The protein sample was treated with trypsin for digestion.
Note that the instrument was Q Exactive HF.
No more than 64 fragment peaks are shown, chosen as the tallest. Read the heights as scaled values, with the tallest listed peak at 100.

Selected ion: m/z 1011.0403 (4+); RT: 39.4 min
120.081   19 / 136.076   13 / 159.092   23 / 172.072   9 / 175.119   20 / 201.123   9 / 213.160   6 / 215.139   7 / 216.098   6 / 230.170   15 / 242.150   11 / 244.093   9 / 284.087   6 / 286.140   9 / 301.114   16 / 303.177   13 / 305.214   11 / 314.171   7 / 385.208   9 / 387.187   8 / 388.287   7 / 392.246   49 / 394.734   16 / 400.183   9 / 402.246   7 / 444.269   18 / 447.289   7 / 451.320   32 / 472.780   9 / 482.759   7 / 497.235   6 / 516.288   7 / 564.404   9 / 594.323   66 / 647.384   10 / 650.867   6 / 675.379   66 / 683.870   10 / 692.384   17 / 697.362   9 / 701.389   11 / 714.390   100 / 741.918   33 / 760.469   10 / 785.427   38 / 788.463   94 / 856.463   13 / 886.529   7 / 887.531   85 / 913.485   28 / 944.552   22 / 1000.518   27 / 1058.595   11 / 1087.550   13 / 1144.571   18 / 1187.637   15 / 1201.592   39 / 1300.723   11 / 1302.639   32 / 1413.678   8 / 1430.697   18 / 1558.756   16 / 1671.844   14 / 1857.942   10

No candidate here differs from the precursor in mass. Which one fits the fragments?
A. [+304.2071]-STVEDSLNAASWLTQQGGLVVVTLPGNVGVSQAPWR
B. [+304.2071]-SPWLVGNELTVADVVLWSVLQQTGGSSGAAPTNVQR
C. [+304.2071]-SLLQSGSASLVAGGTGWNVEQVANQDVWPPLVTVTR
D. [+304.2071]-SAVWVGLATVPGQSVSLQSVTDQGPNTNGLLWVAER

B, namely [+304.2071]-SPWLVGNELTVADVVLWSVLQQTGGSSGAAPTNVQR. Count the b and y ions that match: 2 for A, 25 for B, 2 for C and 3 for D.

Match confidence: near certain
Fragment matches: 159.092 [imm(W)]; 172.072 [int(GN)]; 175.119 [y1]; 201.123 [int(TV)]; 213.160 [int(LV)]; 215.139 [int(LT)]; 216.098 [int(TN)]; 242.150 [int(LQ)]; 244.093 [int(NE)]; 286.140 [int(VAD)]; 301.114 [int(GNE)]; 303.177 [y2]; 305.214 [tag ion]; 314.171 [int(DVV)]; 385.208 [int(VADV)]; 387.187 [int(TVAD)]; 392.246 [b1]; 400.183 [int(VGNE)]; 402.246 [y3]; 516.288 [y4]; 647.384 [a3]; 675.379 [b3]; 697.362 [y6-NH3]; 714.390 [y6]; 760.469 [a4]; 785.427 [y7]; 788.463 [b4]; 856.463 [y8]; 887.531 [b5]; 913.485 [y9]; 944.552 [b6]; 1000.518 [y10]; 1058.595 [b7]; 1087.550 [y11]; 1144.571 [y12]; 1187.637 [b8]; 1201.592 [y13]; 1300.723 [b9]; 1302.639 [y14]; 1413.678 [y15-NH3]; 1430.697 [y15]; 1558.756 [y16]; 1671.844 [y17]; 1857.942 [y19]